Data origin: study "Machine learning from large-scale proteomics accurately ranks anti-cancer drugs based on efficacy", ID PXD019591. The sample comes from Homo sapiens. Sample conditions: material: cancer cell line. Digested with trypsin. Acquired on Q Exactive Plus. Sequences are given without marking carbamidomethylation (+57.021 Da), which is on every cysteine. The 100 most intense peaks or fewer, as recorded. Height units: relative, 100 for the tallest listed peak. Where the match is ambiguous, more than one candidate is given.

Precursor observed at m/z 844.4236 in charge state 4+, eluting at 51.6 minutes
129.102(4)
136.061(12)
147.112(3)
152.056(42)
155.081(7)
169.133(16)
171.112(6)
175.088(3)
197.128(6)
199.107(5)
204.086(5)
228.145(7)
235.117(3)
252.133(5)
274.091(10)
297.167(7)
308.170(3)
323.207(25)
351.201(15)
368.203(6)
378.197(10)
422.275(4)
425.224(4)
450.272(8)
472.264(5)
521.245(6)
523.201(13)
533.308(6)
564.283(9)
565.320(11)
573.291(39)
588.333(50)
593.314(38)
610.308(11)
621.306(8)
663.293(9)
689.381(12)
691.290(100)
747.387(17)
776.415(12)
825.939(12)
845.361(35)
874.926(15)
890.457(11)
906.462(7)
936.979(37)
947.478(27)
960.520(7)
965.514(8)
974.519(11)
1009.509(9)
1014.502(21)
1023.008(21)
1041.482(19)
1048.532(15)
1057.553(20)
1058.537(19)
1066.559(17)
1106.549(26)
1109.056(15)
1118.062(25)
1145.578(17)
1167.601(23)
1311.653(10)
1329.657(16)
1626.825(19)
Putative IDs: {"RAS[+79.9663]AGPAPGPVVTAEGLHPSLPSPTGNSTPLGSSK": 0.99}
Modifications: phosphorylation on S3; Chemical formula: C142H233N42O51P; Precursor mass error: -0.4 ppm; Cleavages seen: 17 of 34
Peaks accounted for: y1-18 129.102, y1 147.112, internal-GP 155.081, internal-PV-28 169.133, internal-GL 171.112, internal-PV 197.128, internal-PT 199.107, b2 228.145, internal-HP 235.117, internal-PGP 252.133, b3-98 297.167, internal-GLH 308.170, internal-PGPV 351.201, b4-98 368.203, y4 378.197, b5-98 425.224, internal-PGPVV 450.272, b11(2+) 521.245, b5 523.201, y12-18(2+) 564.283, y12(2+) 573.291, y6 588.333, b7-98 593.314, b13(2+) 621.306, a7 663.293, y7 689.381, b7 691.290, b9-98 747.387, y8 776.415, b18-98(2+) 825.939, b18(2+) 874.926, y9 890.457, y10 947.478, b21-98(2+) 974.519, b21-18(2+) 1014.502, y21-18(2+) 1023.008, b11 1041.482, y11 1048.532, y22-18(2+) 1058.537, b23-98(2+) 1066.559, b23-18(2+) 1106.549, y23-18(2+) 1109.056, y23(2+) 1118.062, y12 1145.578, y24(2+) 1167.601, y14-18 1311.653, y14 1329.657, y17 1626.825